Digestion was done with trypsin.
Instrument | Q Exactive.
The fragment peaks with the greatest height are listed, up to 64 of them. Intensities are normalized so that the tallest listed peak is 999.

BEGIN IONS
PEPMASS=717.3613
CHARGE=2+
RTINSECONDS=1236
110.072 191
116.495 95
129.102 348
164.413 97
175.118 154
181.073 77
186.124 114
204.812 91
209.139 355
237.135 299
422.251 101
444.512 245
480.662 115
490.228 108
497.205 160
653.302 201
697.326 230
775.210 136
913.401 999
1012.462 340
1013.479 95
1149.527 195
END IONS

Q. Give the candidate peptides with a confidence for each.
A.
#1 GKVHVTDYSNASR - near certain, 99%

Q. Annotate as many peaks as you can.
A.
913.401 y8
209.139 internal VH-28
1012.462 y9
237.135 internal VH
697.326 y6
1149.527 y10
110.072 Imm-H
175.118 y1
186.124 b2
422.251 b4